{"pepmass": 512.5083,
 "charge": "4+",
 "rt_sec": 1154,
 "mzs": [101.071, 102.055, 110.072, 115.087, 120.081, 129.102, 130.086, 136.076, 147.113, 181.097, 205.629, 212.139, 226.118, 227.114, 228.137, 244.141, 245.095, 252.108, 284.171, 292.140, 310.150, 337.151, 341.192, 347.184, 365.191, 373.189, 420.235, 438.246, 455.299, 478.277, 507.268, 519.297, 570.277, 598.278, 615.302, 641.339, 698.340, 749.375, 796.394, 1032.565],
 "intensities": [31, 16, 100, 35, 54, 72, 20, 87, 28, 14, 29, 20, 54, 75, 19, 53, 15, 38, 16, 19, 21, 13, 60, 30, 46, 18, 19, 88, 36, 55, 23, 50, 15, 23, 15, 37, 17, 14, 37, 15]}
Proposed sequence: SRPPC[+57.0215]QPQFSLTEPM[+15.9949]KK, probability 90%
Modifications: carbamidomethylation on C5 and oxidation on M15; Calculated monoisotopic mass: 2046.0027 Da; Precursor neutral mass: 2046.004 Da
Annotated peaks: Q immonium at 101.071 | E immonium at 102.055 | F immonium at 120.081 | y1-H2O at 129.102 | y1-NH3 at 130.086 | y1 at 147.113 | b2-NH3 at 227.114 | b2 at 244.141 | b3 at 341.192 | int. PQF at 373.189 | b4-H2O at 420.235 | b4 at 438.246 | y4-CH4SO at 455.299 | y4 at 519.297 | b5 at 598.278 | y9-CH4SO at 1032.565

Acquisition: The sample material stems from Homo sapiens. The sample: strain: HUVEC (primary human umbilical vein endothelial cells); material: endothelial cells; extract: cytoplasmic protein fraction; treatment: untreated control; method: Q Exactive, data-dependent acquisition, label-free. Frag. method: HCD.